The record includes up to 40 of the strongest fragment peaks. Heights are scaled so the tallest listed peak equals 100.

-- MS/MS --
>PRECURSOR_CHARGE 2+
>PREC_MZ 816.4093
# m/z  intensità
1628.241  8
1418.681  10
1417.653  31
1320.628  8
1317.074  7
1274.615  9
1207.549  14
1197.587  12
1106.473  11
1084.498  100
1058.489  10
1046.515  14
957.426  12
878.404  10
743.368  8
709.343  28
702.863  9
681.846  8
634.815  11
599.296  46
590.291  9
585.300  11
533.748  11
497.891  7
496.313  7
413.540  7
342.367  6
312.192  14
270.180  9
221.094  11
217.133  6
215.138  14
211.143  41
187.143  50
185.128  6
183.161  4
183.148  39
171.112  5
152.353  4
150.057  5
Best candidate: TLPLTGSTFHDQIAM
Match probability: 85%
PTMs: none | Formula: C72H114N18O23S | Calculated mass: 1630.8025 Da | Precursor error: +1.0 ppm | Explained intensity: 30% | Cleavages seen: 6 of 14 | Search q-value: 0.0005 | Taxon: Homo sapiens | Cleavage: one end was not made by the enzyme
Peak identities:
* 150.057 = y1
* 221.094 = y2
* 1106.473 = y10
* 1207.549 = y11
* 1320.628 = y12
* 1417.653 = y13
* 709.343 = y13++
* 215.138 = b2
* 312.192 = b3
* 187.143 = a2

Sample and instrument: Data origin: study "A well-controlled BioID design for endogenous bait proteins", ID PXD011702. Sample from Homo sapiens. The sample: strain: HCT116; material: cells; treatment: doxorubicin and biotin; dose: doxorubicin 1 µM; biotin 50 µM; time: 24 h; medium: McCoy's 5A with dialyzed FBS; extract: streptavidin enrichment of biotinylated proteins. Digestion of the proteins employed trypsin. Mass spectrometer: Q Exactive. Fragment m/z values are singly charged equivalents where a charge could be assigned, and as recorded otherwise.